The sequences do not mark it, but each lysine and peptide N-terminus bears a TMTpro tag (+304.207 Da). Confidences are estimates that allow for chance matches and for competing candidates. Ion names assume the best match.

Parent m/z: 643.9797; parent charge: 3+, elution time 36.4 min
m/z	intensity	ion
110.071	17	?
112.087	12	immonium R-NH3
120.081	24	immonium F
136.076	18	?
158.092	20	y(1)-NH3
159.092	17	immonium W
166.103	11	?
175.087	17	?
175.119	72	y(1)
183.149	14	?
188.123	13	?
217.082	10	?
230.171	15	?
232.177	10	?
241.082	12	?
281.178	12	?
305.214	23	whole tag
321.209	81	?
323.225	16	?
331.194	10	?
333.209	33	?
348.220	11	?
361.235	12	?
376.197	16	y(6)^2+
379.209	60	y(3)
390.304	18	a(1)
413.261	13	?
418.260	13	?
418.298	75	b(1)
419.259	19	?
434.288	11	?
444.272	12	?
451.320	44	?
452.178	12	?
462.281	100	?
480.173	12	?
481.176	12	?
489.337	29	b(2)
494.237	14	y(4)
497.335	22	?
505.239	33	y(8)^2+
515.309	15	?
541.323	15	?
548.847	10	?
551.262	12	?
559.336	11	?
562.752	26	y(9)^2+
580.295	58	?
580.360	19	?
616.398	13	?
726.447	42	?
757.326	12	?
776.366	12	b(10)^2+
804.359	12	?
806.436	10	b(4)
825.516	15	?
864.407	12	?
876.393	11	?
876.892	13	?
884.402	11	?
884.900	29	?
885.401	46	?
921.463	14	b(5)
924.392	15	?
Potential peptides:
  IAW(+15.99)DDEETRDGFR | moderate, 75%
Measured neutral mass: 1928.917 Da

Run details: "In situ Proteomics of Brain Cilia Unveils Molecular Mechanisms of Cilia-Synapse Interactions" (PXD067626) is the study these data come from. Organism of origin: Mus musculus. The sample: extract: streptavidin-enriched biotinylated proteins; fraction: fraction 2. Digestion: trypsin. Precursors were fragmented using HCD.